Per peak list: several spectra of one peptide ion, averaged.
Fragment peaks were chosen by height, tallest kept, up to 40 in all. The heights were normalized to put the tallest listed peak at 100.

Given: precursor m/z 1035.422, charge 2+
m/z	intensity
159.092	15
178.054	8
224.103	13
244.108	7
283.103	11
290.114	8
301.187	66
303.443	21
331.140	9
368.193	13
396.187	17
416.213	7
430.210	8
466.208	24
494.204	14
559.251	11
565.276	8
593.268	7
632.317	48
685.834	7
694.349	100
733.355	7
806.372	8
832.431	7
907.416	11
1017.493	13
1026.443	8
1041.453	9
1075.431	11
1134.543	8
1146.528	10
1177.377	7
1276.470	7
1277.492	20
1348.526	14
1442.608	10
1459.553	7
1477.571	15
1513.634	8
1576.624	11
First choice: YSGWVEASDN(+0.98)DEHYDPGK (90%)
PTMs: deamidation on N10; Chemical formula: C90H120N22O35; Intensity explained: 40%; Bond coverage: 7 of 17; Residues whose order the peaks leave open: Y1-W4, S8-D9, N10-Y14, P16-K18
Matched peaks: 301.187 [y3+]; 416.213 [y4+]; 1075.431 [y9+]; 1277.492 [y11+]; 1348.526 [y12+]; 1477.571 [y13+]; 1576.624 [y14+]; 494.204 [b4+]; 593.268 [b5+]; 1459.553 [y13-H2O+]; 290.114 [b3-H2O+]; 466.208 [a4+]; 565.276 [a5+]; 331.140 [SGW internal]; 430.210 [SGWV internal]; 159.092 [immonium W]

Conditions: The sample was obtained from Escherichia coli. Fragmentation: HCD.